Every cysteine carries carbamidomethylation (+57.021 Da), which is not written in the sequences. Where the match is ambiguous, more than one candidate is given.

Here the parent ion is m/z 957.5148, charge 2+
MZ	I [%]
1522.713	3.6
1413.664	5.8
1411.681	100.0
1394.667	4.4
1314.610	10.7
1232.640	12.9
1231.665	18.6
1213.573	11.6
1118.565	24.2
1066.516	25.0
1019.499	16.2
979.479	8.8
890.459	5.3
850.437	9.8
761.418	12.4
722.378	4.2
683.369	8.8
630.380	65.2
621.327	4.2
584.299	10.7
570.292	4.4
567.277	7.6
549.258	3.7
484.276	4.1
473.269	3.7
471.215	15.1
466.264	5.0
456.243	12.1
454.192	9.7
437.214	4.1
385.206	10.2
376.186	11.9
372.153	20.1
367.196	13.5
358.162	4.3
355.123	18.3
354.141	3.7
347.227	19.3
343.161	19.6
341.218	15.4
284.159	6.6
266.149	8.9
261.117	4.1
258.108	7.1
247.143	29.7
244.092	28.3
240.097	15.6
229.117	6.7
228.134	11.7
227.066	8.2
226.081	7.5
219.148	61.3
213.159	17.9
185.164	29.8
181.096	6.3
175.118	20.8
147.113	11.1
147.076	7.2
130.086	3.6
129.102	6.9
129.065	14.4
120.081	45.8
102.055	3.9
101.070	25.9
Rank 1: LVQDQVLVEEMPSVTVK
Assignment confidence: confident, 99%
PTMs: none
Calculated monoisotopic mass: 1913.0180 Da
Error: -1.5 ppm
Explained intensity: 40%
Observed mass: 1913.015 Da
Assignments: {"147.113": "y1", "347.227": "y3", "630.380": "y6", "761.418": "y7", "890.459": "y8", "1019.499": "y9", "1118.565": "y10", "1231.665": "y11", "213.159": "b2", "341.218": "b3", "456.243": "b4", "584.299": "b5", "683.369": "b6", "129.102": "y1-H2O", "130.086": "y1-NH3", "437.214": "y8-NH3 2+", "567.277": "b5-NH3", "185.164": "a2", "266.149": "internal PSV-H2O", "284.159": "internal PSV", "343.161": "internal VQD", "358.162": "internal VEE", "385.206": "internal PSVT", "471.215": "internal VQDQ", "484.276": "internal PSVTV", "101.070": "Imm-Q", "102.055": "Imm-E"}
Likely also present: FVEQPTFSEQTALFDR, charge 2, m/z 957.96; its peaks: y1 175.118, b2 247.143, b3 376.186, y6 722.378, y7 850.437, y8 979.479, y9 1066.516, y10 1213.573, y12 1411.681

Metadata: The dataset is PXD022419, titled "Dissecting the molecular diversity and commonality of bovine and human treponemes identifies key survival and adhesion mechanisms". The sample: material: cell pellet. Protease: trypsin. Source instrument: Q Exactive.